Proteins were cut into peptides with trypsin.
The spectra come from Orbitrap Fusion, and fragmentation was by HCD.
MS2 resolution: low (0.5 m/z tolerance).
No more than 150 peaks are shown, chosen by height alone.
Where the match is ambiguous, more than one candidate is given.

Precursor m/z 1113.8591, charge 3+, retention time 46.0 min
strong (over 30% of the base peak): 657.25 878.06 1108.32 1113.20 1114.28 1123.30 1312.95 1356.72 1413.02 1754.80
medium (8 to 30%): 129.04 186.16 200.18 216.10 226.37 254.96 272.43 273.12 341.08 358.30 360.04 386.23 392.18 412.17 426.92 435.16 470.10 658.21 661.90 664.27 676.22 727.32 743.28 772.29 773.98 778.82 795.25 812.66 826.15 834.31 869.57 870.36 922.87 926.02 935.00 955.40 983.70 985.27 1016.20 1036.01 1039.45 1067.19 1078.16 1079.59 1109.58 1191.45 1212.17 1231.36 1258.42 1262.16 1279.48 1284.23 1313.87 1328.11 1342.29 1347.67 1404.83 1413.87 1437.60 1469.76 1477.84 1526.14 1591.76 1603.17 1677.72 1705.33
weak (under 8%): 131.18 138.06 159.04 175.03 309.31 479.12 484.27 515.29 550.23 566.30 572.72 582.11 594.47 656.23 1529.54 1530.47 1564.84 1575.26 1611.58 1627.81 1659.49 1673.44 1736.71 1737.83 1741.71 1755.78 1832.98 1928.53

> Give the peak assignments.
175.03,y1
360.04,y3
772.29,y7
869.57,y8
983.70,y9
1529.54,y14
1754.80,y16
878.06,y16²⁺
985.27,y18²⁺
1123.30,y20²⁺
1262.16,y22²⁺
1312.95,y23²⁺
1413.02,y25²⁺
1477.84,y26²⁺
159.04,b2
273.12,b3
386.23,b4
515.29,b5
1342.29,b24²⁺
1191.45,b11-NH3
131.18,a2
657.25,y6 or y18³⁺
1108.32,prec-H2O³⁺
1530.47,y14 iso1
1755.78,y16 iso1

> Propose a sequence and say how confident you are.
ASNLENSTYDLYTIPKDTDSQNPDAPEGKR (prob. 0.99)

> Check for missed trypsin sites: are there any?
2 missed, following K16 and K29.

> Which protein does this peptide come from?
Coatomer subunit alpha (copa.L, A0A8J0TIC5), residues 399 to 428 (not unique: other genes encoding it, 3).